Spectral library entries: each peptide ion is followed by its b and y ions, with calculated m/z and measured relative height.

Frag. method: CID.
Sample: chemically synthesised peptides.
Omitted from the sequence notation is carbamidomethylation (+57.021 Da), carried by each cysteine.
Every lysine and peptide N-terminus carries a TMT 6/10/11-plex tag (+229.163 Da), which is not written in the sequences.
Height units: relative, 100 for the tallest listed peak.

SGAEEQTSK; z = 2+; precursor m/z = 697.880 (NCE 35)
1) 317.202[15] (b1)
2) 346.711[14] (y4^2)
3) 374.224[23] (b2)
4) 376.276[39] (y1)
5) 445.261[53] (b3)
6) 463.308[70] (y2)
7) 511.272[8] (y7^2)
8) 564.355[67] (y3)
9) 574.303[100] (b4)
10) 692.414[30] (y4)
11) 703.346[23] (b5)
12) 821.457[79] (y5)
13) 831.405[42] (b6)
14) 932.452[35] (b7)
15) 950.499[44] (y6)
16) 1019.484[27] (b8)
17) 1021.536[14] (y7)
18) 1078.558[42] (y8)

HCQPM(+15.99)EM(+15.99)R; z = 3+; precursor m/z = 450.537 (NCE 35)
1) 175.119[2] (y1)
2) 184.118[1] (b1^2)
3) 264.134[6] (b2^2)
4) 322.154[11] (y2)
5) 328.163[100] (b3^2)
6) 348.146[82] (y5^2)
7) 367.229[40] (b1)
8) 376.689[5] (b4^2)
9) 412.175[2] (y6^2)
10) 492.191[19] (y7^2)
11) 514.728[21] (b6^2)
12) 527.260[17] (b2)
13) 588.246[3] (b7^2)
14) 598.232[6] (y4)
15) 655.318[41] (b3)
16) 695.285[75] (y5)

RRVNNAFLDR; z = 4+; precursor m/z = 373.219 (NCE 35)
1) 175.119[25] (y1)
2) 181.462[1] (b2^3)
3) 202.119[3] (y3^2)
4) 252.499[8] (b4^3)
5) 271.690[3] (b2^2)
6) 275.653[4] (y4^2)
7) 290.146[27] (y2)
8) 290.514[37] (b5^3)
9) 311.171[2] (y5^2)
10) 314.193[43] (b6^3)
11) 321.224[5] (b3^2)
12) 363.216[29] (b7^3)
13) 378.246[1] (b4^2)
14) 386.271[2] (b1)
15) 400.910[4] (b8^3)
16) 403.230[44] (y3)
17) 425.214[1] (y7^2)
18) 435.267[16] (b5^2)
19) 439.253[100] (b9^3)
20) 470.786[23] (b6^2)
21) 474.749[2] (y8^2)
22) 544.320[32] (b7^2)
23) 550.298[21] (y4)
24) 600.862[4] (b8^2)
25) 621.336[7] (y5)

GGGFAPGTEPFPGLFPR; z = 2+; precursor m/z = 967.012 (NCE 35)
1) 287.192[1] (b1)
2) 344.213[4] (b2)
3) 419.240[3] (y3)
4) 548.303[52] (b4)
5) 619.340[70] (b5)
6) 686.398[22] (y6)
7) 716.393[2] (b6)
8) 773.414[5] (b7)
9) 833.467[2] (y7)
10) 874.462[10] (b8)
11) 930.520[82] (y8)
12) 1003.505[47] (b9)
13) 1059.562[7] (y9)
14) 1100.557[2] (b10)
15) 1160.610[5] (y10)
16) 1217.631[8] (y11)
17) 1247.626[19] (b11)
18) 1314.684[100] (y12)
19) 1385.721[17] (y13)
20) 1401.700[2] (b13)
21) 1514.784[6] (b14)
22) 1532.790[8] (y14)
23) 1589.811[4] (y15)
24) 1646.833[5] (y16)
25) 1661.853[8] (b15)
26) 1758.905[3] (b16)

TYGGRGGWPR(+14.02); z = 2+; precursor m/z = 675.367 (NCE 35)
1) 189.135[2] (y1)
2) 286.187[38] (y2)
3) 331.218[40] (b1)
4) 371.709[4] (y6^2)
5) 382.716[5] (b5^2)
6) 400.220[5] (y7^2)
7) 411.227[4] (b6^2)
8) 428.730[4] (y8^2)
9) 472.267[17] (y3)
10) 494.281[29] (b2)
11) 510.262[28] (y9^2)
12) 529.288[33] (y4)
13) 532.777[54] (b8^2)
14) 551.303[33] (b3)
15) 581.304[69] (b9^2)
16) 586.310[100] (y5)
17) 608.324[26] (b4)
18) 742.411[3] (y6)
19) 764.425[67] (b5)
20) 799.432[10] (y7)
21) 821.447[9] (b6)
22) 856.454[25] (y8)
23) 878.468[19] (b7)
24) 1019.517[43] (y9)
25) 1064.547[44] (b8)
26) 1161.600[95] (b9)